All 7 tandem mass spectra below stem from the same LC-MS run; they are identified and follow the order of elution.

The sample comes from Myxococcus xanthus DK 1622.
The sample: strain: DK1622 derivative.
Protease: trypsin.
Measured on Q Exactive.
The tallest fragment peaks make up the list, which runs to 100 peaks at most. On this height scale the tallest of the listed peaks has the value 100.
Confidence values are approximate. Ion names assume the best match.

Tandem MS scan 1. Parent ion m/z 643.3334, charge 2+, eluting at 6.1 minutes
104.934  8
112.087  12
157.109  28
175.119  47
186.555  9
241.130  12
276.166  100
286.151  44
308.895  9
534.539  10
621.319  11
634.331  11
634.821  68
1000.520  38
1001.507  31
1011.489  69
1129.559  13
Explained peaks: 112.087 (immonium R-NH3), 157.109 (y(1)-H2O), 175.119 (y(1)), 276.166 (y(2)), 286.151 (b(2)), 634.331 (p-H2O(2+)), 634.821 (p-NH3(2+)), 1000.520 (y(9)), 1129.559 (y(10))
Potential peptides:
  REPGQQTVNTR, probable
Monoisotopic mass: 1284.6535 Da
Precursor error: -0.9 ppm
Explained intensity: 70%
Cleavages seen: 4 of 10
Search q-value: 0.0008
Residues whose order the peaks leave open: P3-N9

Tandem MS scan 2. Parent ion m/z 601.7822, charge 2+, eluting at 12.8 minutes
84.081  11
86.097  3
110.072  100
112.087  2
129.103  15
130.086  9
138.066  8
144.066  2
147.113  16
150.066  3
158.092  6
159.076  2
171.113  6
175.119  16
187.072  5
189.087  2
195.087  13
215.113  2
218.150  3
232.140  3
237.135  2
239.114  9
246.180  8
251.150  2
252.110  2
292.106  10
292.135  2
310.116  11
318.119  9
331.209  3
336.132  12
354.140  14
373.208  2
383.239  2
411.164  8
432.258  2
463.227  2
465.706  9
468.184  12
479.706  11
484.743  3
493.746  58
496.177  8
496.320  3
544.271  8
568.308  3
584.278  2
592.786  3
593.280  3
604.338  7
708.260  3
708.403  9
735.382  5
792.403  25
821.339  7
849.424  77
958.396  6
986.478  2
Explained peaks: 110.072 (immonium H), 112.087 (immonium R-NH3), 158.092 (y(1)-NH3), 175.119 (y(1)), 189.087 (a(2)), 195.087 (internal-HG), 215.113 (y(2)-NH3), 232.140 (y(2)), 239.114 (internal-TH), 252.110 (internal-HGG), 331.209 (y(3)), 336.132 (b(3)-H2O), 354.140 (b(3)), 373.208 (internal-ATTV), 411.164 (b(4)), 432.258 (y(4)), 468.184 (b(5)), 484.743 (y(10)-H2O(2+)), 493.746 (y(10)(2+)), 544.271 (y(11)(2+)), 604.338 (y(6)), 735.382 (y(7)), 792.403 (y(8)), 849.424 (y(9)), 986.478 (y(10))
Potential peptides:
  DTHGGMATTVGR, confident
Monoisotopic mass: 1201.5510 Da
Precursor error: -0.9 ppm
Explained intensity: 66%
Cleavages seen: 10 of 11
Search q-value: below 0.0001
Residues whose order the peaks leave open: A7-T8
Likely co-fragmented peptide: GEGDHPDIHVK, 2+, precursor 602.29. Ions: 147.113 (y(1)), 187.072 (b(2)), 246.180 (y(2)), 383.239 (y(3)), 496.177 (b(5)), 496.320 (y(4)), 708.260 (b(7)), 708.403 (y(6)), 821.339 (b(8)), 958.396 (b(9))

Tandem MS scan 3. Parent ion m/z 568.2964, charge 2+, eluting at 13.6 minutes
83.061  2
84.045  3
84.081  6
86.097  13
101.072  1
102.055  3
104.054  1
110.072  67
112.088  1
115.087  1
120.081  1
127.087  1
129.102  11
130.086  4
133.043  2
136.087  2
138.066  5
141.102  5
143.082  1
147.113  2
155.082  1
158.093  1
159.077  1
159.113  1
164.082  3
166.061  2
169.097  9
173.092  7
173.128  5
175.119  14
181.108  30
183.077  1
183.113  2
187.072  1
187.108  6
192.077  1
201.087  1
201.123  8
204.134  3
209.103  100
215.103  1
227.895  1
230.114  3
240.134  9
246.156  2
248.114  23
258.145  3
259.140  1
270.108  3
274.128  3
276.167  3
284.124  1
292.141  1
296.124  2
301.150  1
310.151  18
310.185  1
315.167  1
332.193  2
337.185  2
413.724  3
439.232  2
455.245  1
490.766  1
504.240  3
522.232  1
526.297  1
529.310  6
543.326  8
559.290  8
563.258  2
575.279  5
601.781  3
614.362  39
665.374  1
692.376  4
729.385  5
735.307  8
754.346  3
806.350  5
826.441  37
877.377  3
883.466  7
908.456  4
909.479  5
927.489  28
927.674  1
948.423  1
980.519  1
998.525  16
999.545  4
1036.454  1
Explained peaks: 110.072 (immonium H), 112.088 (immonium R-NH3), 141.102 (internal-AP-CO), 155.082 (internal-AT-H2O), 158.093 (y(1)-NH3), 159.077 (internal-DA-CO), 169.097 (internal-AP), 173.092 (internal-AT), 173.128 (internal-VT-CO), 175.119 (y(1)), 181.108 (a(2)), 183.113 (internal-VT-H2O), 187.072 (internal-DA), 201.123 (internal-VT), 209.103 (b(2)), 240.134 (internal-APA), 259.140 (y(2)-NH3), 276.167 (y(2)), 284.124 (internal-PDA), 292.141 (b(3)-H2O), 310.151 (b(3)), 413.724 (y(8)(2+)), 455.245 (y(9)-H2O(2+)), 490.766 (y(10)-H2O(2+)), 522.232 (b(5)), 526.297 (y(5)-NH3), 543.326 (y(5)), 559.290 (p-H2O(2+)), 614.362 (y(6)), 729.385 (y(7)), 826.441 (y(8)), 909.479 (y(9)-H2O), 927.489 (y(9)), 980.519 (y(10)-H2O), 998.525 (y(10))
Potential peptides:
  HATPDAPAVTR, confident
Monoisotopic mass: 1134.5782 Da
Precursor error: +0.1 ppm
Explained intensity: 70%
Cleavages seen: 8 of 10
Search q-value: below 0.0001
Residues whose order the peaks leave open: P7-V9
Likely co-fragmented peptide: VSAAAGDC[Carbamidomethyl]EVR, 2+, precursor 567.76. Ions: 187.108 (b(2)), 258.145 (b(3)), 563.258 (y(4)), 735.307 (y(6)), 806.350 (y(7)), 948.423 (y(9))

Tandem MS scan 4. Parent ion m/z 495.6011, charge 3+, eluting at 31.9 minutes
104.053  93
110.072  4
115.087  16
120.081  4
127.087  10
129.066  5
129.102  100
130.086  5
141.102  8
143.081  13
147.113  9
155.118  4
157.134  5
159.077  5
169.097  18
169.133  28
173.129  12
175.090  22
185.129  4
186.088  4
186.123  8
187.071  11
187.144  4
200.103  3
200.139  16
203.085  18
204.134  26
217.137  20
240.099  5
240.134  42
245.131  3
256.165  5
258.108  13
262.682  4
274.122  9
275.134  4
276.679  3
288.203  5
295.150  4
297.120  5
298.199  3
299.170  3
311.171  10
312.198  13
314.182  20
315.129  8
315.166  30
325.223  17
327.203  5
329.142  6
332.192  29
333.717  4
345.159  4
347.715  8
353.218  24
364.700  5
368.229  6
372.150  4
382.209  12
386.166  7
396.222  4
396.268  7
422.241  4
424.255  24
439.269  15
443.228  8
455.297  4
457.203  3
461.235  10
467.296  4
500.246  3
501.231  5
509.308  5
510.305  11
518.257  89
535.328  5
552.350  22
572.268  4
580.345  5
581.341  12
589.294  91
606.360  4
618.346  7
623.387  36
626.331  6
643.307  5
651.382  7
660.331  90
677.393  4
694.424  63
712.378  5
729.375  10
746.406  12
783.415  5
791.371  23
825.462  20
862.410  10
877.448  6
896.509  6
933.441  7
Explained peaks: 104.053 (immonium M), 115.087 (internal-AA-CO), 129.066 (internal-AG), 129.102 (y(1)-H2O), 130.086 (y(1)-NH3), 141.102 (internal-PA-CO), 143.081 (internal-AA), 147.113 (y(1)), 157.134 (internal-AI-CO), 159.077 (internal-GE-CO), 169.097 (internal-PA), 175.090 (internal-AM-CO), 185.129 (internal-AI), 186.088 (internal-QG), 186.123 (y(2)-H2O), 187.071 (internal-GE), 200.103 (internal-AAG), 200.139 (b(2)), 203.085 (internal-AM), 204.134 (y(2)), 240.099 (internal-EQ-H2O), 240.134 (internal-PAA), 256.165 (internal-AAI), 258.108 (internal-EQ), 274.122 (internal-AAM), 276.679 (b(6)(2+)), 295.150 (y(6)(2+)), 297.120 (internal-GEQ-H2O), 312.198 (b(7)(2+)), 314.182 (y(3)-H2O), 315.129 (internal-GEQ), 315.166 (y(3)-NH3), 327.203 (internal-AAIA), 332.192 (y(3)), 345.159 (internal-AAMA), 347.715 (b(8)(2+)), 353.218 (internal-PAAI), 368.229 (b(4)), 372.150 (internal-GEQG), 386.166 (internal-AGEQ), 422.241 (b(5)-NH3), 424.255 (internal-PAAIA), 439.269 (b(5)), 443.228 (y(4)-H2O), 461.235 (y(4)), 500.246 (y(5)-H2O), 501.231 (y(5)-NH3), 518.257 (y(5)), 535.328 (b(6)-NH3), 552.350 (b(6)), 572.268 (y(6)-NH3), 589.294 (y(6)), 606.360 (b(7)-NH3), 623.387 (b(7)), 643.307 (y(7)-NH3), 660.331 (y(7)), 677.393 (b(8)-NH3), 694.424 (b(8)), 791.371 (y(8)), 825.462 (b(9)), 862.410 (y(9)), 896.509 (b(10)), 933.441 (y(10))
Potential peptides:
  AKPAAIAAMAAGEQGK, confident
Monoisotopic mass: 1483.7817 Da
Precursor error: -0.2 ppm
Explained intensity: 81%
Cleavages seen: 13 of 15
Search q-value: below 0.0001
Residues whose order the peaks leave open: A1-K2, P3-A4

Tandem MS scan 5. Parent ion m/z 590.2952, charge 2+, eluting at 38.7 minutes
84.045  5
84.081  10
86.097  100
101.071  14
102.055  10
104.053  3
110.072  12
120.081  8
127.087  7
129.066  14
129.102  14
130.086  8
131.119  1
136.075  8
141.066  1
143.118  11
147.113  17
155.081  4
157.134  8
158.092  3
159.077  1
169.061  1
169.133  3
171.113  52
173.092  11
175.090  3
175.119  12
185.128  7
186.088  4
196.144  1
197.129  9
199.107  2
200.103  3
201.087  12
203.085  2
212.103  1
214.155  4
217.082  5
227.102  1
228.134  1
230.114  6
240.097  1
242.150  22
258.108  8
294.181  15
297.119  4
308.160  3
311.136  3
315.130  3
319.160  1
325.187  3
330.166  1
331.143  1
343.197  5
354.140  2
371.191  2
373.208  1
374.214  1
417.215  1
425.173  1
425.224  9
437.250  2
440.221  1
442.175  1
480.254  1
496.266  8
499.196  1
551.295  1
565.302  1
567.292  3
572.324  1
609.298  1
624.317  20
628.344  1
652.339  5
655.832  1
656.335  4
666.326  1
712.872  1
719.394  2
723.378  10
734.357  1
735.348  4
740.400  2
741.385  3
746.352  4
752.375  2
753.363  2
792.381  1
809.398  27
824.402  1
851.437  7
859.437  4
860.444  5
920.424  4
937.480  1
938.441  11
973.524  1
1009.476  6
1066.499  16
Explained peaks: 84.045 (immonium E-H2O), 84.081 (immonium K-NH3), 86.097 (immonium L/I), 101.071 (immonium Q), 102.055 (immonium E), 104.053 (immonium M), 120.081 (immonium F), 129.066 (internal-GA), 129.102 (y(1)-H2O), 130.086 (y(1)-NH3), 143.118 (a(2)), 147.113 (y(1)), 158.092 (internal-GQ-CO), 171.113 (b(2)), 173.092 (internal-AE-CO), 175.090 (internal-AM-CO), 186.088 (internal-GQ), 200.103 (internal-GAA), 201.087 (internal-AE), 203.085 (internal-AM), 214.155 (a(3)), 240.097 (internal-GAE-H2O), 242.150 (b(3)), 258.108 (internal-GAE), 294.181 (y(2)), 297.119 (internal-EGQ-H2O), 315.130 (internal-EGQ), 331.143 (internal-GAAM), 343.197 (a(4)), 371.191 (b(4)), 425.224 (y(3)), 567.292 (y(5)), 624.317 (y(6)), 666.326 (b(8)-H2O), 735.348 (y(7)-NH3), 752.375 (y(7)), 809.398 (y(8)), 920.424 (y(9)-H2O), 938.441 (y(9)), 1009.476 (y(10)), 1066.499 (y(11))
Potential peptides:
  LGAEGQGAAMFK, confident
Monoisotopic mass: 1178.5754 Da
Precursor error: +0.4 ppm
Explained intensity: 72%
Cleavages seen: 10 of 11
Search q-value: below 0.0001
Residues whose order the peaks leave open: none

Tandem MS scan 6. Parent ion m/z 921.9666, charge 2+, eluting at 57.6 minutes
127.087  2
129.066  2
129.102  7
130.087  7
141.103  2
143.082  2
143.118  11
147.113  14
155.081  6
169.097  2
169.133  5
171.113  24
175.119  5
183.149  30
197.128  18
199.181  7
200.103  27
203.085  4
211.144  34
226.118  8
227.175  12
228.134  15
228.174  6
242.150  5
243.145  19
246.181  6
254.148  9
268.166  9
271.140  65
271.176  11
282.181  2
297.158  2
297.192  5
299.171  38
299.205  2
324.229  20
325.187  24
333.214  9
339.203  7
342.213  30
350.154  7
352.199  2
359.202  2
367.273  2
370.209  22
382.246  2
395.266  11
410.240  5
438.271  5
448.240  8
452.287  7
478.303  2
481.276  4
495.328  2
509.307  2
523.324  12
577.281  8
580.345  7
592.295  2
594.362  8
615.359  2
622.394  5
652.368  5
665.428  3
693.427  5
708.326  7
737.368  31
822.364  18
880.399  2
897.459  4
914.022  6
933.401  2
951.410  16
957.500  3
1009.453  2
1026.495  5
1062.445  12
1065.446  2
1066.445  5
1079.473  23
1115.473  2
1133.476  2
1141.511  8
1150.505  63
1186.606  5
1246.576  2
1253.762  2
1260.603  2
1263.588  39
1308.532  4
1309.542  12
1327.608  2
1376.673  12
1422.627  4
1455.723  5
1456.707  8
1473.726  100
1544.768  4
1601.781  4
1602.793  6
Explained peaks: 129.066 (internal-AG), 129.102 (y(1)-H2O), 130.087 (y(1)-NH3), 141.103 (internal-AP-CO), 143.082 (internal-AA), 143.118 (a(2)), 147.113 (y(1)), 169.097 (internal-AP), 171.113 (b(2)), 183.149 (internal-PL-CO), 199.181 (internal-LL-CO), 200.103 (internal-AQ), 211.144 (internal-PL), 226.118 (internal-GAP), 227.175 (internal-LL), 242.150 (b(3)), 246.181 (y(2)), 271.140 (internal-AAGA), 271.176 (a(4)), 282.181 (internal-APL), 297.158 (internal-AGAP), 299.171 (b(4)), 324.229 (internal-PLL), 333.214 (y(3)), 339.203 (internal-GAPL), 342.213 (a(5)), 352.199 (b(5)-H2O), 370.209 (b(5)), 395.266 (internal-APLL), 448.240 (y(4)), 523.324 (internal-PLLAQ), 577.281 (y(5)), 580.345 (b(7)), 652.368 (internal-PLLAQE), 693.427 (b(8)), 708.326 (y(6)), 737.368 (y(13)(2+)), 822.364 (y(7)), 933.401 (y(8)-H2O), 951.410 (y(8)), 1062.445 (y(9)-NH3), 1079.473 (y(9)), 1133.476 (y(10)-NH3), 1150.505 (y(10)), 1263.588 (y(11)), 1376.673 (y(12)), 1455.723 (y(13)-H2O), 1456.707 (y(13)-NH3), 1473.726 (y(13)), 1544.768 (y(14)), 1601.781 (y(15)), 1602.793 (y(15) M+1)
Potential peptides:
  VAAGAPLLAQENMEDSVK, confident
Monoisotopic mass: 1841.9193 Da
Precursor error: -0.4 ppm
Explained intensity: 76%
Cleavages seen: 16 of 17
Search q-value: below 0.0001
Residues whose order the peaks leave open: V1-A2

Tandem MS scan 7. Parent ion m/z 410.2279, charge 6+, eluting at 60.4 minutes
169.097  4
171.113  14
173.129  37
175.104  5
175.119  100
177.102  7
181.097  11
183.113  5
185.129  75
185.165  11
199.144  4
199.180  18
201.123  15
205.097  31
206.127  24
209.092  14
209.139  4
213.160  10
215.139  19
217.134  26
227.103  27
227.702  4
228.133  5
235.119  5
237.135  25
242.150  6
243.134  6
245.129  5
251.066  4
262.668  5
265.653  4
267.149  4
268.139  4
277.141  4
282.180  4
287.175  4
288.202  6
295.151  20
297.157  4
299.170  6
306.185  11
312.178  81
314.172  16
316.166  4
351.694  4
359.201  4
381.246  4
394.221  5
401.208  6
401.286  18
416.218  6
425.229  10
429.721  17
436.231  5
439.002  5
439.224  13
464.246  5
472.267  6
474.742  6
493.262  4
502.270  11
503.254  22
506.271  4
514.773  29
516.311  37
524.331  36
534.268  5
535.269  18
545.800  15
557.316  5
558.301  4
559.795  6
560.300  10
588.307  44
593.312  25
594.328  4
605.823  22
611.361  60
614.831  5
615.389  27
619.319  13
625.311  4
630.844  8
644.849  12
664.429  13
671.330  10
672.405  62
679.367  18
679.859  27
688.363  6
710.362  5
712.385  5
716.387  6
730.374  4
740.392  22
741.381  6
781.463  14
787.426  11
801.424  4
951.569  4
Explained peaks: 175.119 (y(1)), 185.129 (b(2)), 206.127 (y(3)(2+)), 228.133 (internal-GLG), 242.150 (y(6)(3+)), 262.668 (y(4)(2+)), 295.151 (y(2)-NH3), 299.170 (internal-AGLG), 306.185 (y(5)(2+)), 312.178 (y(2)), 314.172 (b(3)), 394.221 (y(3)-NH3), 506.271 (internal-FTTR), 524.331 (y(4)), 558.301 (b(5)), 594.328 (y(5)-NH3), 611.361 (y(5)), 781.463 (y(7)), 951.569 (y(9))
Potential peptides:
  ALEPFFTTRPHHAGLGLSIVHR, confident
Monoisotopic mass: 2455.3237 Da
Precursor error: +0.0 ppm
Explained intensity: 33%
Cleavages seen: 11 of 21
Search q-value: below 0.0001
Residues whose order the peaks leave open: A1-L2, P4-F5, F6-A13, G14-L15